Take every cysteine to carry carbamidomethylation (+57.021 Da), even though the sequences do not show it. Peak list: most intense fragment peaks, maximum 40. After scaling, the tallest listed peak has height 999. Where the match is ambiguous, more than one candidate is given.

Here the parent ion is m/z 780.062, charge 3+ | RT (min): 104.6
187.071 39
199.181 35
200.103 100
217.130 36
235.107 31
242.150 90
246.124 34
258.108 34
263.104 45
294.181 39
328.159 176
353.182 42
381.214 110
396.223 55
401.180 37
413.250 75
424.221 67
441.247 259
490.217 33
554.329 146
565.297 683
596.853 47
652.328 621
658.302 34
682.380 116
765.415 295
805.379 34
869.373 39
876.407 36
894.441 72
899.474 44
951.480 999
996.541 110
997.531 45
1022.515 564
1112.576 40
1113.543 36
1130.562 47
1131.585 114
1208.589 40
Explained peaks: 951.480 is y9, 565.297 is y5, 652.328 is y6, 1022.515 is y10, 765.415 is y7, 441.247 is b5, 328.159 is b4, 554.329 is b6, 682.380 is b7, 381.214 is y3, 200.103 is b3, 242.150 is int(QI), 413.250 is a5, 894.441 is y8, 424.221 is b5-17, 263.104 is int(FD), 1208.589 is y11, 1112.576 is b11-18, 294.181 is y2, 187.071 is int(GE), 1113.543 is b11-17, 258.108 is int(AGE), 235.107 is int(SF)
Match: AGAQIIQVFDSWAGELSPSSFK (very strong, 99%)
Formula: C107H160N26O33 | Explained intensity: 85% | Protein's organism: Sordaria macrospora

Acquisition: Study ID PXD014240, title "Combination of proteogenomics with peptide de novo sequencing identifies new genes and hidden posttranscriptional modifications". The sample was taken from Sordaria macrospora. Sample conditions: strain: R19027 (wild type); genotype: wild type; genome: PRJNA391581; material: mycelium; time: 7 days; medium: BMM liquid medium; method: trypsin digestion, pH 8. Protein cleavage by trypsin.